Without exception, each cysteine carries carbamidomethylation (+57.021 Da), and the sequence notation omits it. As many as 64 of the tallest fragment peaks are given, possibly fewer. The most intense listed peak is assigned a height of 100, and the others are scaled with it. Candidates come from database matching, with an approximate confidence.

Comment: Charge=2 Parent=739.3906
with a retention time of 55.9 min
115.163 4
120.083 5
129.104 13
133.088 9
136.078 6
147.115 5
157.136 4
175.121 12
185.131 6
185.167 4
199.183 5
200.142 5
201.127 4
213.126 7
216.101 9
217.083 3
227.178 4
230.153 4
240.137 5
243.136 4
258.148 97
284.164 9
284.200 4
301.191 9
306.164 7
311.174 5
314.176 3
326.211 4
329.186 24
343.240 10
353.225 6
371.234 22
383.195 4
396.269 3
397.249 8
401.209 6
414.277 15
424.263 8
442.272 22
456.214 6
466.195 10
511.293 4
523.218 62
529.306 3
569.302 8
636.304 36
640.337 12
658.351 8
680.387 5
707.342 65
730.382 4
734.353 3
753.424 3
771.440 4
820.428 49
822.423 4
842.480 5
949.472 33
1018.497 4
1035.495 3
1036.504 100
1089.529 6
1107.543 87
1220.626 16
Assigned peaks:
- 157.136: int. LA-CO
- 175.121: y1
- 185.131: int. LA
- 199.183: int. LL-CO
- 217.083: int. SE
- 227.178: int. LL
- 230.153: a3
- 240.137: b3-H2O
- 243.136: int. EI
- 258.148: b3
- 284.200: int. GLL
- 306.164: y2
- 314.176: int. EIA
- 343.240: a4
- 353.225: b4-H2O
- 371.234: b4
- 401.209: int. LASE
- 414.277: a5
- 424.263: b5-H2O
- 442.272: b5
- 466.195: y3
- 511.293: b6-H2O
- 523.218: y4
- 529.306: b6
- 636.304: y5
- 640.337: b7-H2O
- 658.351: b7
- 707.342: y6
- 730.382: p-H2O^2+
- 753.424: b8-H2O
- 771.440: b8
- 820.428: y7
- 842.480: b9
- 949.472: y8
- 1018.497: y9-H2O
- 1036.504: y9
- 1089.529: y10-H2O
- 1107.543: y10
- 1220.626: y11
Leading candidate: SGLLASEIALGCMR (prob. 99%)
Mass error: +16.1 ppm
Share of listed intensity explained: 82%
Backbone bonds with an ion: 11 of 13
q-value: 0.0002
Precursor neutral mass: 1476.767 Da

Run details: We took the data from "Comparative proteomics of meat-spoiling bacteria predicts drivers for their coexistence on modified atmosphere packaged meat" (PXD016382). Recorded for this sample: material: bacterial cells; medium: meat simulation medium; time: exponential growth phase. Protein digestion was performed with trypsin. Fragment spectra were generated by HCD and measured on Q Exactive HF-X.